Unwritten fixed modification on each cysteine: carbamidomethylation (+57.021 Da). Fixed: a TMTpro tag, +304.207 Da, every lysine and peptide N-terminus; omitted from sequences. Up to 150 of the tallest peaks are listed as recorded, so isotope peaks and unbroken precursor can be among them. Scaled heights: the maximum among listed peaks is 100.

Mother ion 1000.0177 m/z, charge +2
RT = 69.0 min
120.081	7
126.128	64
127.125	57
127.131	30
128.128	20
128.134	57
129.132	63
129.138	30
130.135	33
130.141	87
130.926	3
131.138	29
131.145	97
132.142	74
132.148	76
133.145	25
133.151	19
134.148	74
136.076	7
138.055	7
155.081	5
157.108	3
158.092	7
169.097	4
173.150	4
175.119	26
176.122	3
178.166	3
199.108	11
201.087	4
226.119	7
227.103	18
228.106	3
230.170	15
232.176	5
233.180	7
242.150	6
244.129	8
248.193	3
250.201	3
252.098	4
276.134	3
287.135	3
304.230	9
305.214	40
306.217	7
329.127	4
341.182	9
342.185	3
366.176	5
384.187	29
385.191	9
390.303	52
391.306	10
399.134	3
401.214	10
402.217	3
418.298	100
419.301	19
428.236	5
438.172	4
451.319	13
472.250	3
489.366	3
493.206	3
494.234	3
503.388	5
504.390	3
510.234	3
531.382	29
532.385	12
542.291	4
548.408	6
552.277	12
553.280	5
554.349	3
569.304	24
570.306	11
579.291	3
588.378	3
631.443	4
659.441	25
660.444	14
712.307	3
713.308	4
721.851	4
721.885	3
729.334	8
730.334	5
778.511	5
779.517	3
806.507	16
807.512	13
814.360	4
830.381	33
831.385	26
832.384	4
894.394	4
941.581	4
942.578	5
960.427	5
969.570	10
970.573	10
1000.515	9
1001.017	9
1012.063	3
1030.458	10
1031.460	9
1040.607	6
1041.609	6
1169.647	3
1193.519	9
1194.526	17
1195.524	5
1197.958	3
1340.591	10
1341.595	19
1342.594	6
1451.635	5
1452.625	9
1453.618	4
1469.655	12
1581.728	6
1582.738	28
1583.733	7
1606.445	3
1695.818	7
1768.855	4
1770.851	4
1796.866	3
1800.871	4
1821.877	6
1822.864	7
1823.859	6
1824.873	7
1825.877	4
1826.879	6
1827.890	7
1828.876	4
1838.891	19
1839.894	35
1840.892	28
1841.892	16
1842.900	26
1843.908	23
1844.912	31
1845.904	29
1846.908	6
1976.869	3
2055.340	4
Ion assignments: 418.298 -> b1 | 131.145 -> reporter | 130.141 -> reporter | 132.148 -> reporter | 134.148 -> reporter | 132.142 -> reporter | 126.128 -> reporter | 129.132 -> reporter | 127.125 -> reporter | 128.134 -> reporter | 390.303 -> a1 | 305.214 -> whole tag | 830.381 -> y7 | 130.135 -> reporter | 129.138 -> reporter | 127.131 -> reporter | 384.187 -> y3-NH3 | 131.138 -> reporter | 531.382 -> b2 | 831.385 -> y7 13C | 175.119 -> y1 | 659.441 -> b3 | 133.145 -> reporter | 569.304 -> y5 | 128.128 -> reporter | 133.151 -> reporter | 419.301 -> b1 13C | 227.103 -> internal-PE | 806.507 -> b4 | 660.444 -> b3 13C | 807.512 -> b4 13C | 532.385 -> b2 13C | 552.277 -> y5-NH3 | 570.306 -> y5 13C | 199.108 -> internal-PE-CO | 401.214 -> y3 | 970.573 -> b5 13C | 391.306 -> a1 13C | 969.570 -> b5 | 1030.458 -> y9 | 1340.591 -> y11 | 1031.460 -> y9 13C | 385.191 -> y3-NH3 13C | 1193.519 -> y10 | 729.334 -> y6 | 120.081 -> F immonium | 306.217 -> whole tag 13C | 136.076 -> Y immonium | 158.092 -> y1-NH3 | 1041.609 -> b6 13C | 1040.607 -> b6 | 1581.728 -> y13 | 242.150 -> internal-LQ | 503.388 -> a2 | 1451.635 -> y12-NH3 | 942.578 -> a5 13C | 730.334 -> y6 13C | 778.511 -> a4 | 553.280 -> y5-NH3 13C | 941.581 -> a5 | 832.384 -> y7 13C2 | 631.443 -> a3 | 169.097 -> internal-PA | 329.127 -> internal-CPA | 201.087 -> internal-AE | 472.250 -> y4 | 779.517 -> a4 13C | 228.106 -> internal-PE 13C | 276.134 -> internal-QF | 712.307 -> y6-NH3 | 1169.647 -> b7 | 402.217 -> y3 13C | 287.135 -> y2-NH3 | 176.122 -> y1 13C | 157.108 -> y1-H2O | 510.234 -> internal-QFYA | 504.390 -> a2 13C
Suggested sequence: LLQFYAETCPAPER [99%]
PTMs: only the fixed ones
Molecular formula: C84[13C]7H140N20[15N]2O26S
Calculated mass: 1998.0205 Da
Mass error: +0.2 ppm
Bonds covered: 12 of 13
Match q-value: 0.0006
Protein: Unconventional myosin-Ic (Myo1c, Q63355)
Organism: Rattus norvegicus
Observed mass: 1998.021 Da
Order not shown by the fragments: P12-E13

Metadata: The sample comes from Rattus norvegicus. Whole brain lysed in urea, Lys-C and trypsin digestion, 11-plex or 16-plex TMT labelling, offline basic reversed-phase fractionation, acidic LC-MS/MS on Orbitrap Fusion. The sample: material: whole brain. Proteins were subjected to digestion with trypsin. Instrument used: Orbitrap Fusion. Fragmentation used: HCD.